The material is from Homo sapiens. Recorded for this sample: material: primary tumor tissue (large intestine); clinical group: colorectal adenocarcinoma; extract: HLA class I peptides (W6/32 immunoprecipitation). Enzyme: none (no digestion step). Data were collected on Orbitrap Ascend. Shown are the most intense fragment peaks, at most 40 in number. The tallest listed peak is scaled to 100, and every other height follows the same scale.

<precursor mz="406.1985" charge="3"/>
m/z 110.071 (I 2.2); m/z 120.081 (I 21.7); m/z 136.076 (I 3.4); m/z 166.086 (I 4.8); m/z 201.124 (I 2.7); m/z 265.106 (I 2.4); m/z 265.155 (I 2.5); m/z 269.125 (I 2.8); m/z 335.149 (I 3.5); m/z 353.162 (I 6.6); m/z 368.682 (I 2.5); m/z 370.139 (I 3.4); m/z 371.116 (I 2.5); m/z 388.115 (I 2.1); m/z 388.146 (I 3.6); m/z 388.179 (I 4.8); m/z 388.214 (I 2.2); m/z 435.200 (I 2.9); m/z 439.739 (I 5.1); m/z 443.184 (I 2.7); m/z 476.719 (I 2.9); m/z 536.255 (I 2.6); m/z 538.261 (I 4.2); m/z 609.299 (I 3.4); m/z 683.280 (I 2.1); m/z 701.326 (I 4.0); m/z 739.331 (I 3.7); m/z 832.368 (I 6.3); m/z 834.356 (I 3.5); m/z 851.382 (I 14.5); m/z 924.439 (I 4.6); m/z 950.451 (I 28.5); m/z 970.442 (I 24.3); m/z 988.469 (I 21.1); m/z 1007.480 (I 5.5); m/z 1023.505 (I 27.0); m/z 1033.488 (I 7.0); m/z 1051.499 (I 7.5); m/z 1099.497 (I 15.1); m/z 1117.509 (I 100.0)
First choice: VERMYRDTF [0.99]
Formula: C53H81N15O16S
Calculated mass: 1215.5706 Da
Precursor mass error: +2.5 ppm
Bond coverage: 7 of 8
Precursor neutral mass: 1215.574 Da
Annotated peaks:
| m/z | ion |
|---|---|
| 120.081 | F immonium |
| 136.076 | Y immonium |
| 166.086 | y1+ |
| 201.124 | a2+ |
| 435.200 | internal YRD |
| 538.261 | y4+ |
| 701.326 | y5+ |
| 832.368 | y6+ |
| 950.451 | b7+ |
| 988.469 | y7+ |
| 1023.505 | a8+ |
| 1033.488 | b8-H2O+ |
| 1051.499 | b8+ |
| 1099.497 | y8-H2O+ |
| 1117.509 | y8+ |